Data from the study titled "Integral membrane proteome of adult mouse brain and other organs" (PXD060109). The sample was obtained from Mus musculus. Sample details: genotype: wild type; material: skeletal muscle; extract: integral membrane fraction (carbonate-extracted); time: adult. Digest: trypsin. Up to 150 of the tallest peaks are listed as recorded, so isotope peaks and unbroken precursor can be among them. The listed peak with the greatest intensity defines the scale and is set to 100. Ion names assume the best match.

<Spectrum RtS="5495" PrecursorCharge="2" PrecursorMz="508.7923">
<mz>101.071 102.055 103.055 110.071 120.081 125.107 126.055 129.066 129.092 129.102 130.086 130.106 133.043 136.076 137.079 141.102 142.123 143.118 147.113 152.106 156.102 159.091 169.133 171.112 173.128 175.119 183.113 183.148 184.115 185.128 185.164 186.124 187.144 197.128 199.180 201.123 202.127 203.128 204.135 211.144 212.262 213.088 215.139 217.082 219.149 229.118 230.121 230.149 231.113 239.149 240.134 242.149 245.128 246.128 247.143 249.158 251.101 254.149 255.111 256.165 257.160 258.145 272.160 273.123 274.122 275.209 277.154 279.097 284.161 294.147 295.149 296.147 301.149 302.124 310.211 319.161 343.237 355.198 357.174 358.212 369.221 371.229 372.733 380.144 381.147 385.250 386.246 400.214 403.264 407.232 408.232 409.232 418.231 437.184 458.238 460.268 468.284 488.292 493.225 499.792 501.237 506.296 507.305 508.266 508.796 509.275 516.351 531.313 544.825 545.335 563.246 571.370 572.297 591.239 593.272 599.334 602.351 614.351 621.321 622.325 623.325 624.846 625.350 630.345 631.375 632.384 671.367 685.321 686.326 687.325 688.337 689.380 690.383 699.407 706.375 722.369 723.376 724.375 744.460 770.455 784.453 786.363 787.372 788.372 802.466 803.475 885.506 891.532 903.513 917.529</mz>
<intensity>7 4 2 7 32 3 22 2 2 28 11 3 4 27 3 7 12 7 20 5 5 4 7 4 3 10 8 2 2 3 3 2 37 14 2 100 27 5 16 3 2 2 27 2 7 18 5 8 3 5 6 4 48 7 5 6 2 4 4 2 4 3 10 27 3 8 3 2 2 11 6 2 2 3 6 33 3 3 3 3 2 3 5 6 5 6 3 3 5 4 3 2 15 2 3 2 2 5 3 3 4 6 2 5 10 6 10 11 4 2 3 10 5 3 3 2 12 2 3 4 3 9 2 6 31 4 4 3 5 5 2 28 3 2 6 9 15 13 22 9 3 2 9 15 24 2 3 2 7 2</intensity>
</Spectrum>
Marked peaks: a2 = 245.128, imm(F) = 120.081, y5 = 631.375, y1-H2O = 129.102, b2 = 273.123, y6 = 744.460, b1 = 126.055, y1 = 147.113, y1-NH3 = 130.086, y4 = 516.351, prec++ = 508.796, y2 = 275.209, imm(Q) = 101.071, y6++ = 372.733, y3 = 403.264, b2-H2O = 255.111, y5 isotope = 632.384, b4 = 501.237, prec-H2O++ = 499.792, y1-H2O isotope = 130.106, int. DIQ = 357.174, a3 = 358.212, y5-NH3 = 614.351, y7 = 891.532
Call: (fo)-PFLDIQKK (confidence 85%)
Modified residues: formylation on the N-terminus
Formula: C48H77N11O13
Precursor mass error: -0.2 ppm
Matched intensity: 26%
Protein's organism: Mus musculus
Neutral mass: 1015.570 Da